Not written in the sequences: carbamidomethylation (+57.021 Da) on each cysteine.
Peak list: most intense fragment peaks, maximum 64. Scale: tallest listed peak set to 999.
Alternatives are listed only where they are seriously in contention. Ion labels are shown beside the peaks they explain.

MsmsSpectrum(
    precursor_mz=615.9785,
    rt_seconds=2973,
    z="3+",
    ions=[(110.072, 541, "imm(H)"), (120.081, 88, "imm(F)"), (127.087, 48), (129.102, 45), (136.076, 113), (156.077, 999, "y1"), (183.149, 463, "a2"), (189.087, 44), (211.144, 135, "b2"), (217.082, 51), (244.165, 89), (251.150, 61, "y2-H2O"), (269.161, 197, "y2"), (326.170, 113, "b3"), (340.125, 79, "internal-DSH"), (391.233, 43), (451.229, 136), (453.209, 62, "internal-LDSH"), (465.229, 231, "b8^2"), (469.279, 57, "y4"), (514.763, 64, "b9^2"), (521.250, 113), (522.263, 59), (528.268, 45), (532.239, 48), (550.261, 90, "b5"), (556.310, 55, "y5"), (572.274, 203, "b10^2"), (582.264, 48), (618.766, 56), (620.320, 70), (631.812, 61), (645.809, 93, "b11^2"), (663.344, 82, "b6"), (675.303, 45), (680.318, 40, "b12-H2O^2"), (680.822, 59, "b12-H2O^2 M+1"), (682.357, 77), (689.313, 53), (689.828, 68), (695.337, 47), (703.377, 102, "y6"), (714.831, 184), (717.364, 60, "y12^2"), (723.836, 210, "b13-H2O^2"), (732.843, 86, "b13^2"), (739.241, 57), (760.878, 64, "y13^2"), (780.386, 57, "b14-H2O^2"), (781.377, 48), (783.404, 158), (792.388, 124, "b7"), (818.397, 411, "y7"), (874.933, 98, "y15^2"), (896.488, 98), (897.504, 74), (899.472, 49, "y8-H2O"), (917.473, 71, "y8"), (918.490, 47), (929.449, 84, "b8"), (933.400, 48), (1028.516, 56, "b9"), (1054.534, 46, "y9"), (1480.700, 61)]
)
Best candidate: PLDSHLEHVDFSSLLH [0.99]
Mass error: +4.3 ppm; From protein: DENN domain-containing protein 2D (DENND2D, Q9H6A0); Location: 222-237
Probably co-isolated: SEDDYEPIITYQFPK/3 at m/z 615.63, with 217.082 (b2); 244.165 (y2); 391.233 (y3); 682.357 (y5); 739.241 (b6); 783.404 (y6); 896.488 (y7)

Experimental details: Species: Homo sapiens. Method used for fragmentation: HCD.